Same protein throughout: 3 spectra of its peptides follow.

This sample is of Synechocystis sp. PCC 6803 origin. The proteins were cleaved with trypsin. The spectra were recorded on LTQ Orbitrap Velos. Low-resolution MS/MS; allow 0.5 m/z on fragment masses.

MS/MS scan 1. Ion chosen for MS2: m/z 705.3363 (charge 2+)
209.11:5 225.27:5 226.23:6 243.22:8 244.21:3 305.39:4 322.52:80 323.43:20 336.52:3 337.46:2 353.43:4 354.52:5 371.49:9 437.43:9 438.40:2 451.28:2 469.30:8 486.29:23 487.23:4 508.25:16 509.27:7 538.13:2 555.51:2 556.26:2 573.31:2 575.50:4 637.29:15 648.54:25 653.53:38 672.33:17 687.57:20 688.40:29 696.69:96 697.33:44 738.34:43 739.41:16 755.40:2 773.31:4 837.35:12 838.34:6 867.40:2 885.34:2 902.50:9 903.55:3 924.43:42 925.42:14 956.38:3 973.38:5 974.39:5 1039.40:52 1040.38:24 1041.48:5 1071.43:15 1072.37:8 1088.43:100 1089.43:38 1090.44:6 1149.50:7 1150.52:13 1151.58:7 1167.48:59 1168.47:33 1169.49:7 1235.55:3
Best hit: NKQDSVTEADFR
Confidence in the match: 99%
Fragment assignments: 1088.43 [b10+] | 696.69 [precursor-H2O++] | 1167.48 [y10+] | 1039.40 [y9+] | 738.34 [y6+] | 924.43 [y8+] | 1089.43 [b10+ isotope] | 1168.47 [y10+ isotope] | 648.54 [y11++] | 1040.38 [y9+ isotope] | 486.29 [b4+] | 672.33 [b6+] | 739.41 [y6+ isotope] | 508.25 [y4+] | 1071.43 [b10-NH3+] | 637.29 [y5+] | 925.42 [y8+ isotope] | 1150.52 [y10-NH3+] | 837.35 [y7+] | 902.50 [b8+] | 243.22 [b2+] | 1072.37 [b10-NH3+ isotope] | 469.30 [b4-NH3+] | 1149.50 [y10-H2O+] | 509.27 [y4+ isotope] | 1151.58 [y10-NH3+ isotope] | 226.23 [b2-NH3+] | 838.34 [y7+ isotope] | 225.27 [b2-H2O+] | 973.38 [b9+] | 773.31 [b7+] | 487.23 [b4+ isotope] | 956.38 [b9-NH3+] | 903.55 [b8+ isotope] | 1235.55 [b11+] | 573.31 [b5+] | 885.34 [b8-NH3+] | 556.26 [b5-NH3+] | 755.40 [b7-H2O+]

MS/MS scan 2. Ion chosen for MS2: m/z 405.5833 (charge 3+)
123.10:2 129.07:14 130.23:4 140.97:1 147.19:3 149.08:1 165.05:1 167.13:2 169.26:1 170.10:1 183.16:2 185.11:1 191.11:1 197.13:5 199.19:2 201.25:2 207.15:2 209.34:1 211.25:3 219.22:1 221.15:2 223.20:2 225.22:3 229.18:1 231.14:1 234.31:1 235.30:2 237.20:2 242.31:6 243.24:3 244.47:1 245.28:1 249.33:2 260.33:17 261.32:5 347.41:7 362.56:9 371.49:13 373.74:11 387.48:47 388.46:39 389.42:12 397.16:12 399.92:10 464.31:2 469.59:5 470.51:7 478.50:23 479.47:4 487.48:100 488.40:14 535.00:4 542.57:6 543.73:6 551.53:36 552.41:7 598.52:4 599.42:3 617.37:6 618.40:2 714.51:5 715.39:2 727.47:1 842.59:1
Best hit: IKLDKEVELK
Confidence in the match: 99%
Fragment assignments: 487.48 [y8++] | 551.53 [y9++] | 478.50 [b8++ or y8-H2O++] | 260.33 [y2+] | 488.40 [y4+] | 399.92 [precursor-H2O+++] | 617.37 [y5+] | 598.52 [b5+] | 535.00 [b9++] | 147.19 [y1+] | 225.22 [b2-NH3+] | 618.40 [y5+ isotope]

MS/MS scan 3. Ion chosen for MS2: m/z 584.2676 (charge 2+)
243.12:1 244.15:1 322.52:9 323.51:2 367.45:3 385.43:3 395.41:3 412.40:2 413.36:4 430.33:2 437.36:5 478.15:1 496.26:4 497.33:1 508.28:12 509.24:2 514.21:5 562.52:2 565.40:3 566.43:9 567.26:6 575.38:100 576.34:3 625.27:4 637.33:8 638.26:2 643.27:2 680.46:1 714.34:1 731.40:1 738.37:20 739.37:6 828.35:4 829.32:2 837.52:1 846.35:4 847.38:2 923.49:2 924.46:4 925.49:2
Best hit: QDSVTEADFR
Confidence in the match: 99%
Fragment assignments: 575.38 [precursor-H2O++] | 738.37 [y6+] | 508.28 [y4+] | 637.33 [y5+] | 739.37 [y6+ isotope] | 437.36 [y3+] | 514.21 [b5-NH3+] | 828.35 [b8-H2O+] | 846.35 [b8+] | 924.46 [y8+] | 638.26 [y5+ isotope] | 509.24 [y4+ isotope] | 925.49 [y8+ isotope] | 847.38 [b8+ isotope] | 714.34 [b7-NH3+] | 244.15 [b2+]

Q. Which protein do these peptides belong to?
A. ATP-dependent zinc metalloprotease FtsH 4 (ftsH4, P73437).

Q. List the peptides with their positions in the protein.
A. IKLDKEVELK (362-371), NKQDSVTEADFR (399-410), QDSVTEADFR (401-410).

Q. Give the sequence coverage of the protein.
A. Residue count: 22 covered of 628 total (4%).